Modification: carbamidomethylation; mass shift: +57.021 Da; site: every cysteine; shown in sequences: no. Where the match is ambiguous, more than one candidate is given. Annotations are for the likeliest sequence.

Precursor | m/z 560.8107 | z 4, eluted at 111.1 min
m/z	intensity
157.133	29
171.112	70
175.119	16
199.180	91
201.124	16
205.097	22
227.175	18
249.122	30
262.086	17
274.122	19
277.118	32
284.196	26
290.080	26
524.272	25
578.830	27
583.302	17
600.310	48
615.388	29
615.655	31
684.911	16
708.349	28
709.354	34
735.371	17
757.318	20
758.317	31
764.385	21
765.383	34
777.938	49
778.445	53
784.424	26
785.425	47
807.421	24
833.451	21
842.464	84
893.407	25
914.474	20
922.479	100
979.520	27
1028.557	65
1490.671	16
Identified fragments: 1028.56 -> y9 | 578.83 -> y10++ +K | 684.91 -> y12++ +VI | 777.94 -> y14++ +GE | 842.46 -> y15++ +E | 922.48 -> y16++ +C | 171.11 -> b2 +AV | 284.20 -> b3 +I | 914.47 -> y8-NH3 | 833.45 -> y15-H2O++ | 778.45 -> y14++ 13C
Proposed peptide: AVILCEGEVIKPEDLGLKEK
Confidence: 0.90
Modifications: only the fixed ones
Molecular formula: C99H170N24O32S
Monoisotopic mass: 2239.2134 Da
Mass error: +0.1 ppm
Intensity explained: 39%
Backbone bonds with an ion: 8 of 19
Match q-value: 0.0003

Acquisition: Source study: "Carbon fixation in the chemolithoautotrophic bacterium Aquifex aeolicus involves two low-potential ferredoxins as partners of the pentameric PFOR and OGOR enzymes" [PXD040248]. The sample was sourced from Aquifex aeolicus. Sample details: strain: VF5; material: cells; medium: SME mineral medium with H2/CO2 and thiosulfate; time: late exponential phase; extract: soluble fraction. The protease here was trypsin. MS instrument: Q Exactive | fragmentation: HCD.